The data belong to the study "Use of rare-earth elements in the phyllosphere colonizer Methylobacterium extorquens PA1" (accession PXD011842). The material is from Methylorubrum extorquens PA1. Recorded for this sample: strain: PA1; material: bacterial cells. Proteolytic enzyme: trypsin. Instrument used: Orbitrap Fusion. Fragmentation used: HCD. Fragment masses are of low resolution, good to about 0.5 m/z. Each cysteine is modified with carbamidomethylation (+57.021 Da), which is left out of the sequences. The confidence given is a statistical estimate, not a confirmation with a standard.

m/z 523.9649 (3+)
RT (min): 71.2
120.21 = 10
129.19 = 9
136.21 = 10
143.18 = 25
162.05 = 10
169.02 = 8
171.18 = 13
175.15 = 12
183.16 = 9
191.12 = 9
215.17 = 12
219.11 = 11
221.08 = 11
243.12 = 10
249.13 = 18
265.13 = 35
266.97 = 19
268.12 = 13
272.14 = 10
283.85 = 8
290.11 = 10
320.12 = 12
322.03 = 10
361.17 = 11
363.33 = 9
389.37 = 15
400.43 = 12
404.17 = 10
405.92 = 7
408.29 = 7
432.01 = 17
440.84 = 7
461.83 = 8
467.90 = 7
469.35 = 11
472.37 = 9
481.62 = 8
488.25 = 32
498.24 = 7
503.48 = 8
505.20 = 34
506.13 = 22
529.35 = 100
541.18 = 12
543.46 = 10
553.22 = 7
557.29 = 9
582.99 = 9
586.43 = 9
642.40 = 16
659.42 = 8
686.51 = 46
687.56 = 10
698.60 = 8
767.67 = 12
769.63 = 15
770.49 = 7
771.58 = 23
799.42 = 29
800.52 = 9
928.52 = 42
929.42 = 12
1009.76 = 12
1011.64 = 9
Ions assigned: 175.15 (y1), 361.17 (y3), 529.35 (y5), 265.13 (y5 2+), 642.40 (y6), 557.29 (b5), 686.51 (b6), 799.42 (b7), 400.43 (b7 2+), 928.52 (b8), 498.24 (y9-H2O 2+), 120.21 (Imm-F), 687.56 (b6 isotope), 800.52 (b7 isotope), 929.42 (b8 isotope)
Putative peptide: RVGPFEIELPAVSR (confidence 99%)
PTMs: none
Formula: C71H116N20O20
Monoisotopic mass: 1568.8675 Da
Matched intensity: 38%
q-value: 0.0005
Protein match: Lipid-A-disaccharide synthase (lpxB, A0AAX3WGX4)
Location: 221-234
Measured neutral mass: 1568.873 Da
Residues the ladder does not order: R1-F5, P10-A11, V12-S13